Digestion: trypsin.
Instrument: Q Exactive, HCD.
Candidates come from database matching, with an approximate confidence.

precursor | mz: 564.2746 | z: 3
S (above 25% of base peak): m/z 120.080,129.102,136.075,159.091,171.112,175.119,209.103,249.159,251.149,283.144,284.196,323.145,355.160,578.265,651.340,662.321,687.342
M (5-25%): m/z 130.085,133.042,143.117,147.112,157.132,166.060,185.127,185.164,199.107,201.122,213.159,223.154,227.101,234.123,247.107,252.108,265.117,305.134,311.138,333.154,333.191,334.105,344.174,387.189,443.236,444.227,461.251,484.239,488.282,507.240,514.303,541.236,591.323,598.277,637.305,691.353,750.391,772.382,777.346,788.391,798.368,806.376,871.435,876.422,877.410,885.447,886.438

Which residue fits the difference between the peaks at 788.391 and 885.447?
With a residue mass of 97.053, proline (P) matches the gap of 97.056.

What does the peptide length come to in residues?
Residue count: 15.

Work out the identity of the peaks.
* 147.112 = y1
* 333.191 = y2
* 461.251 = y3
* 687.342 = y5
* 344.174 = y5^2
* 788.391 = y6
* 885.447 = y7
* 209.103 = b2
* 323.145 = b3
* 578.265 = b6
* 691.353 = b7
* 806.376 = b8
* 129.102 = y1-18
* 130.085 = y1-17
* 443.236 = y3-18
* 444.227 = y3-17
* 305.134 = b3-18
* 355.160 = int PEQ
* 387.189 = int TGID
* 484.239 = int PTGID
* 541.236 = int PEQW
* 159.091 = imm(W)

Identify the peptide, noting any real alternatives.
AHNPTGIDPTPEQWK (prob. 0.99)